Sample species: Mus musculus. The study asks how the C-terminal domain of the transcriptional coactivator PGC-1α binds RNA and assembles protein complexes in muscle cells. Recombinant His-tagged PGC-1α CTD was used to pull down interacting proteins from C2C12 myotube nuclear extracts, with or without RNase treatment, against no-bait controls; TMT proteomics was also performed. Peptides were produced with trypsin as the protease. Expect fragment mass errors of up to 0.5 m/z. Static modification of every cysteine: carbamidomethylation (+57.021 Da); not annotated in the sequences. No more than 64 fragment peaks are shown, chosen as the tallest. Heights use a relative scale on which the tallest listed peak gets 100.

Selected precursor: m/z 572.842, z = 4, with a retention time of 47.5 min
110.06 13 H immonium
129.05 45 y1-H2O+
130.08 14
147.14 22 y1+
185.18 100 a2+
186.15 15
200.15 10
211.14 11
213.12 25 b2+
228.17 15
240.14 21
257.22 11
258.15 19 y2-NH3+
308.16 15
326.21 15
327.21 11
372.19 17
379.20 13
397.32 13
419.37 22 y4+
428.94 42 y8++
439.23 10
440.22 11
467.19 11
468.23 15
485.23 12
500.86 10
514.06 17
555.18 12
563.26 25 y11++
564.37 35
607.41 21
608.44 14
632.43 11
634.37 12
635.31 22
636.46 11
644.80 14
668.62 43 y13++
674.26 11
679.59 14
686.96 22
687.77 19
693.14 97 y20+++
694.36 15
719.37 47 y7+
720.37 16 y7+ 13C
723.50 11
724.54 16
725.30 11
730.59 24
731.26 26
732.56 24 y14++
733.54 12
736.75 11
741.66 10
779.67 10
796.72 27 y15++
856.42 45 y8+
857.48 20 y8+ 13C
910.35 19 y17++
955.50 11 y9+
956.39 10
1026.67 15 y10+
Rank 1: VLGSINIKKPLVAVHSNVSGQK (99%)
Modified residues: none
Formula: C102H178N30O29
Calculated monoisotopic mass: 2287.3376 Da
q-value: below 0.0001
Protein: Malonyl-CoA-acyl carrier protein transacylase, mitochondrial (Mcat, Q8R3F5)
Protein positions: 282-303
Precursor neutral mass: 2287.339 Da
Order not fixed by the main ion series: V1-L2, G3-I5, N6-I7, P10-L11, S16-V18, S19-Q21